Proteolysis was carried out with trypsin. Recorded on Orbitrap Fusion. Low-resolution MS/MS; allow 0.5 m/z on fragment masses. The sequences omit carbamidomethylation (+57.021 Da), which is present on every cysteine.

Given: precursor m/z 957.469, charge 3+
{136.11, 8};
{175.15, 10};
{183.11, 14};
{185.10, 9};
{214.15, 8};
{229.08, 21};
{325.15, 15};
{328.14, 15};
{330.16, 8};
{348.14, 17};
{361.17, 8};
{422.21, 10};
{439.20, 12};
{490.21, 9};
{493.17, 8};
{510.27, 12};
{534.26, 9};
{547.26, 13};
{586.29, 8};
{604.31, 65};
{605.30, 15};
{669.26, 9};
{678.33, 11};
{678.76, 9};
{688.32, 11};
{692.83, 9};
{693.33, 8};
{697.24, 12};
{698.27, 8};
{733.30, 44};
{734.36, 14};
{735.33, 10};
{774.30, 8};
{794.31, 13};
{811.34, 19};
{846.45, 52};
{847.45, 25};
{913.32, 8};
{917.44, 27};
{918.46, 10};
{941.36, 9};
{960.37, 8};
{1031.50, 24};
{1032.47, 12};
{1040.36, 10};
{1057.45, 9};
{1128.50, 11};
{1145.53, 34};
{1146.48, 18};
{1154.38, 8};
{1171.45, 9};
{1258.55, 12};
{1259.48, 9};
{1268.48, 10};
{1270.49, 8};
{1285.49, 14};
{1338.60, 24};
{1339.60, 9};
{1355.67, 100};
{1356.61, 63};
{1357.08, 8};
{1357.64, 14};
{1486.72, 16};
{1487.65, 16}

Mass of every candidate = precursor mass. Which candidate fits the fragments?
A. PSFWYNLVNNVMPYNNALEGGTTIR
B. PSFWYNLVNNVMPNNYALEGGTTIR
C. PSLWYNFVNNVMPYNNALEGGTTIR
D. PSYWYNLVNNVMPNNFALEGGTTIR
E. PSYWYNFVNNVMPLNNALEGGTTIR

E
Matched ions (b and y): 11 for A, 9 for B, 10 for C, 12 for D and 21 for E.

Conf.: confident, 99%
Peak identities: y1 (175.15), y4 (490.21), y5 (547.26), y6 (604.31), y7 (733.30), y8 (846.45), y9 (917.44), y10 (1031.50), y11 (1145.53), y12 (1258.55), y13 (1355.67), y13++ (678.33), y14 (1486.72), b2 (185.10), b3 (348.14), b4 (534.26), b5 (697.24), b6 (811.34), b8 (1057.45), b9 (1171.45), b10 (1285.49), y6-H2O (586.29), y11-NH3 (1128.50), b3-H2O (330.16), b6-NH3 (794.31), b7-NH3 (941.36), b8-NH3 (1040.36), b10-NH3 (1268.48), a5 or y13-H2O++ (669.26), Imm-Y (136.11), y6 13C (605.30), y7 13C (734.36), y8 13C (847.45), y9 13C (918.46), y10 13C (1032.47), y11 13C (1146.48), y12 13C (1259.48), y13 13C (1356.61), y14 13C (1487.65)